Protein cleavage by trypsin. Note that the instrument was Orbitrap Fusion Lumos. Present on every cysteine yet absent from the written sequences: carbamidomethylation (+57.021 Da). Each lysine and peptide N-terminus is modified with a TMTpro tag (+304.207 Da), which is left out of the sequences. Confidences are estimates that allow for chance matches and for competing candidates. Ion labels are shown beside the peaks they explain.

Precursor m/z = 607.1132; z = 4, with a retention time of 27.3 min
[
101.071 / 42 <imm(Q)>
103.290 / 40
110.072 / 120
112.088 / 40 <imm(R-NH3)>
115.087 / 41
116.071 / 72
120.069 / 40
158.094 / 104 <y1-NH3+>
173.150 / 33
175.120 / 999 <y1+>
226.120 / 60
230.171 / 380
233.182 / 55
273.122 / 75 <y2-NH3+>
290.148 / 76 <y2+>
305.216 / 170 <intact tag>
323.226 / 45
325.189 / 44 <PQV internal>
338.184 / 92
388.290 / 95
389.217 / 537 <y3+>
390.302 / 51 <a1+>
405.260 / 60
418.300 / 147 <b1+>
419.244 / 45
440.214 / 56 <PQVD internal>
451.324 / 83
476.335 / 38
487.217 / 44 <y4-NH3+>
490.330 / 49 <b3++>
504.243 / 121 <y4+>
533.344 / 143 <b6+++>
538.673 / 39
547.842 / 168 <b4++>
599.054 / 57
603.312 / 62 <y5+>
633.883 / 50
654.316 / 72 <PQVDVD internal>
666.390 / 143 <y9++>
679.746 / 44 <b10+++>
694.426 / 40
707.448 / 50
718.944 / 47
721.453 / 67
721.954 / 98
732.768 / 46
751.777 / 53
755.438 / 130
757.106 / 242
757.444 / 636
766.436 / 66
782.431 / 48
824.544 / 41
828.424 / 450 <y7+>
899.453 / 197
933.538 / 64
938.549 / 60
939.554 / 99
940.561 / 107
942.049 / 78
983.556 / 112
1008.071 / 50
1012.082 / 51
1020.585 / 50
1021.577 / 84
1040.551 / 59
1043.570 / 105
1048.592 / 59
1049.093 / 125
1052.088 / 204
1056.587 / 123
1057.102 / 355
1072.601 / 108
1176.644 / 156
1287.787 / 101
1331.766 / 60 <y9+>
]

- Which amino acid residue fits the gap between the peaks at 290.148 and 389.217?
  The gap equals 99.069 and corresponds to valine (V), which has a residue mass of 99.068.

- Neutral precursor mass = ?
  That works out to 2424.424 Da: (m/z − 1.00728) × 4.

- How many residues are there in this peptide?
  It has 13 residues.

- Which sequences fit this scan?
  LKEDKAPQVDVDR (99%)

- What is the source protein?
  Glycine--tRNA ligase (Gars1, Q9CZD3), residues 71 to 83; the same sequence is also encoded elsewhere (other genes: 1).

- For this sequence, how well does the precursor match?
  From the calculated m/z, 607.1112, an error of +3.2 ppm follows.